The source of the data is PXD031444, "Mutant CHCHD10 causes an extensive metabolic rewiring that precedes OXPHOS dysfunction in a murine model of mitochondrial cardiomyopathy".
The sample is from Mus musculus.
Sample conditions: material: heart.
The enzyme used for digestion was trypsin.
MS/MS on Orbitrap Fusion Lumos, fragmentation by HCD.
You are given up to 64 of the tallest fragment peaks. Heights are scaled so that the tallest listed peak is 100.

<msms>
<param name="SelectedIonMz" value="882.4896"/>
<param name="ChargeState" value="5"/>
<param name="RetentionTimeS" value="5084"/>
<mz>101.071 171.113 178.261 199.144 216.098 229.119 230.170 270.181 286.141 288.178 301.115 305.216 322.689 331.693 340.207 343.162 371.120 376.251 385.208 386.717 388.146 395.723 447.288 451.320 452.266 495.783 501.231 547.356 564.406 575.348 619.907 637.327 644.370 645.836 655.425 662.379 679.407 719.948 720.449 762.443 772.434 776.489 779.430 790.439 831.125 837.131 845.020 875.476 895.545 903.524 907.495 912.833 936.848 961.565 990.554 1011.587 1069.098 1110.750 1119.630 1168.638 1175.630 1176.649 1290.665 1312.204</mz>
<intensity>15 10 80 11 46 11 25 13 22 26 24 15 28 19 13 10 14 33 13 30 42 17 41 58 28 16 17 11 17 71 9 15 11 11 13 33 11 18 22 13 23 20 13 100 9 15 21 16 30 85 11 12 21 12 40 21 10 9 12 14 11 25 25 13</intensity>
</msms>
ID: [+304.2071]-AAQSQLSQGDLVVAIDGVNTDTMTHLEAQNK[+304.2071]IK[+304.2071]
Confidence in the match: confident, 99%
Modified residues: a TMTpro tag on the N-terminus, a TMTpro tag on K31 and a TMTpro tag on K33
Molecular formula: C171[13C]21H322N46[15N]6O62S
Error: +5.1 ppm
Matched intensity: 69%
Species: Mus musculus
Precursor neutral mass: 4407.412 Da
Order not fixed by the main ion series: Q8-G9, L11-A14, D16-V18, T22-M23, N30-K31
Identified fragments: 101.071 -> imm Q, 171.113 -> internal-VA, 199.144 -> internal-VV, 216.098 -> internal-QS, 229.119 -> internal-DL, 270.181 -> internal-VVA, 286.141 -> internal-GDL, 301.115 -> internal-QGD, 305.216 -> cleaved tag, 376.251 -> b1, 385.208 -> internal-GDLV, 388.146 -> internal-SQGD, 447.288 -> b2, 451.320 -> y1, 547.356 -> a3, 564.406 -> y2, 575.348 -> b3, 619.907 -> y5++, 644.370 -> b4-H2O, 655.425 -> y6++, 662.379 -> b4, 719.948 -> y7++, 720.449 -> y7++ 13C, 762.443 -> a5, 772.434 -> b5-H2O, 776.489 -> y8++, 790.439 -> b5, 845.020 -> y9++, 895.545 -> y10++, 903.524 -> b6, 912.833 -> y19+++, 990.554 -> b7, 1011.587 -> y12++, 1069.098 -> y13++, 1110.750 -> y4, 1119.630 -> y14++, 1175.630 -> b9, 1176.649 -> y15++, 1290.665 -> b10, 1312.204 -> y18++